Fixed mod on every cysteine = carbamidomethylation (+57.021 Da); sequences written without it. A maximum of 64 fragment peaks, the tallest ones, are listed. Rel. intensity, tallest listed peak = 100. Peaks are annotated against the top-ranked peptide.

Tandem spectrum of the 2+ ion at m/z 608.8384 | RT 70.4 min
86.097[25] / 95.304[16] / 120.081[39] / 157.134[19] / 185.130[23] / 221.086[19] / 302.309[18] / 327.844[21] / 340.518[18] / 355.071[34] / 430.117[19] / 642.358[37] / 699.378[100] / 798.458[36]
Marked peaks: 642.358 [y6], 699.378 [y7], 798.458 [y8], 185.130 [b2], 157.134 [a2], 86.097 [imm L/I], 120.081 [imm F]
Candidate sequences:
- AIFSVGPVSPSR - fairly confident
Calculated monoisotopic mass: 1215.6612 Da; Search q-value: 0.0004; Measured neutral mass: 1215.662 Da; Order not fixed by the main ion series: A1-I2, F3-S4, P7-R12

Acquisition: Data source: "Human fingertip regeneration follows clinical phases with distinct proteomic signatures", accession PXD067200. Species of origin: Homo sapiens. Recorded for this sample: material: wound fluid; clinical group: fingertip amputation wound; treatment: silicone finger cap. Enzyme: trypsin. Spectrometer: Q Exactive HF.